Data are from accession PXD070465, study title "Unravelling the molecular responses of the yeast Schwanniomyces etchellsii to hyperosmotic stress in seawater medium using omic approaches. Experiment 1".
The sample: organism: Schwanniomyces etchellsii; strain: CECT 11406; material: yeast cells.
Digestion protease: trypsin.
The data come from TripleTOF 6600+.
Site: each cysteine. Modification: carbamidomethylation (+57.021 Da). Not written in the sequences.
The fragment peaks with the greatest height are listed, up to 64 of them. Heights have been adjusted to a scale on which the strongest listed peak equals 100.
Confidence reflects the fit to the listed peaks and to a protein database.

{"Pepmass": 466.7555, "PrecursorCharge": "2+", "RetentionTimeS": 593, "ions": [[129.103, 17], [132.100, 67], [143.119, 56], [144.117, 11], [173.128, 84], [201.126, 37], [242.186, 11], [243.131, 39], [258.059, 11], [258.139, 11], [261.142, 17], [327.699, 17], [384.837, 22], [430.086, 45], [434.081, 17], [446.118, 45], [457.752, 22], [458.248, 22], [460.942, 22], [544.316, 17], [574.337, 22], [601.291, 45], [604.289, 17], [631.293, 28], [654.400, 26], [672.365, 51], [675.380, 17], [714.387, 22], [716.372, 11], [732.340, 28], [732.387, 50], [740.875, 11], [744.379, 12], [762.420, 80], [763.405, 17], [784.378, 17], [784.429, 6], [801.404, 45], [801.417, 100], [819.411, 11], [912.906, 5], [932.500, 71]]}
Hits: {"SIKGASQEL": "98%"}
PTMs: none | Chemical formula: C39H69N11O15 | Error: -1.1 ppm | Measured neutral mass: 931.496 Da
Marked peaks:
y(1)	132.100
a(2)	173.128
b(2)	201.126
y(2)-H2O	243.131
y(2)	261.142
precursor-H2O^2	457.752
precursor-NH3^2	458.248
b(6)	544.316
y(6)	604.289
b(7)	672.365
y(7)-H2O	714.387
y(7)	732.387
b(8)-NH3	784.378
b(8)	801.404
precursor	932.500